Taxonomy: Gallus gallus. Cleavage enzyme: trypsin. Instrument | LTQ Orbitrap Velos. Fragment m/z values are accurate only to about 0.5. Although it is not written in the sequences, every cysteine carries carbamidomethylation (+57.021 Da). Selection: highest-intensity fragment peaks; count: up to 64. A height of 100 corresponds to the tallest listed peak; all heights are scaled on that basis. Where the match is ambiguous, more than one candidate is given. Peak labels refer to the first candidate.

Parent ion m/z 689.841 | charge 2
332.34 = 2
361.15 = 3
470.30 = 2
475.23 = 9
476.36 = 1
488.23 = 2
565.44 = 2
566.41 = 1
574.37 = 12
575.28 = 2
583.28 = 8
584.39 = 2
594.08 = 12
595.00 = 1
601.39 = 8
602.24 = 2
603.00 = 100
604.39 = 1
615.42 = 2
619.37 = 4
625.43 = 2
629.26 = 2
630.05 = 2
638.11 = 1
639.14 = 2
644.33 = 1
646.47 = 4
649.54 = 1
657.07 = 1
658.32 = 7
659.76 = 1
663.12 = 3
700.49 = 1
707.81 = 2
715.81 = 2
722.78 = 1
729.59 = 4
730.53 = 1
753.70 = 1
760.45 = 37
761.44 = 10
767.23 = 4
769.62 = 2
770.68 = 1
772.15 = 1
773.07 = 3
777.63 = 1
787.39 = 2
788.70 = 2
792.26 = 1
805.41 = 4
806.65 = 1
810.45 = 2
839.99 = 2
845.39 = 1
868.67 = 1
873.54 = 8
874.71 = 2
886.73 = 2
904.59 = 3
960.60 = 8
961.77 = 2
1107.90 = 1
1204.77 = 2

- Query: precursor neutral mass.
  Multiplying (m/z − 1.00728) by 2 gives a neutral mass of 1377.667 Da.

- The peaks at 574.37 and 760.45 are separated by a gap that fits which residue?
  The two peaks differ by 186.08; this matches tryptophan (W), residue mass 186.08.

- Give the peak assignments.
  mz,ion
361.15,y3 +GER
475.23,y4 +N
574.37,y5 +V
760.45,y6 +W
873.54,y7 +I
960.60,y8 +S
603.00,y10++ +PF
646.47,y11++ +S
619.37,b6
805.41,b7 +W
904.59,b8 +V
594.08,y10-H2O++
488.23,b5-H2O
601.39,b6-H2O
476.36,y4 13C
575.28,y5 13C
602.24,b6-H2O 13C
761.44,y6 13C
874.71,y7 13C
961.77,y8 13C

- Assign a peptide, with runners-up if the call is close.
  SSPFSIWVNGER [99%]

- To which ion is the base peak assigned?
  m/z 603.00 is identified as y10++, representing the last 10 residues (PFSIWVNGER), charge 2+.